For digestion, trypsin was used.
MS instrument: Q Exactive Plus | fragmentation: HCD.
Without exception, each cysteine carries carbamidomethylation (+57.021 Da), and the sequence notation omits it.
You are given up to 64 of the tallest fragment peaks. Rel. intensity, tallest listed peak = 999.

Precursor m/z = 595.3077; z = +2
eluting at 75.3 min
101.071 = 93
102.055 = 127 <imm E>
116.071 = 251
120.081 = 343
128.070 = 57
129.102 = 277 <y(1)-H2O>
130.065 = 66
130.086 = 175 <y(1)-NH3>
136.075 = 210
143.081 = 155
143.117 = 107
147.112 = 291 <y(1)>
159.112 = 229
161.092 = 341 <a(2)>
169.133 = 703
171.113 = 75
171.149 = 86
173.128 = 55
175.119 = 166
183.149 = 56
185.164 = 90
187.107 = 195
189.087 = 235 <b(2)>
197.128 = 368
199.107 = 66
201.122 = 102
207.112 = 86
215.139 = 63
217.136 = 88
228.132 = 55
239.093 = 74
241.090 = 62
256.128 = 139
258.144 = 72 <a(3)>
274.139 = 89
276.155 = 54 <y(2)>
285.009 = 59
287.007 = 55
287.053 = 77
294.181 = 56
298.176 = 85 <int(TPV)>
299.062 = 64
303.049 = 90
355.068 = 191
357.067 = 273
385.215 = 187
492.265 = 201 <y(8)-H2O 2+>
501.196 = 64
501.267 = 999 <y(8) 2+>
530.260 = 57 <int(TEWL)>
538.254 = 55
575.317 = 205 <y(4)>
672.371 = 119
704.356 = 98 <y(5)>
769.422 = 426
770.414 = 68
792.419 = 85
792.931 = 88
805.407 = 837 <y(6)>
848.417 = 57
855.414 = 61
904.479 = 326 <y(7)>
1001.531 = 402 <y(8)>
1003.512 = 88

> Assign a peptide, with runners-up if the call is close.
{"STPVTEWLEK": "very high"}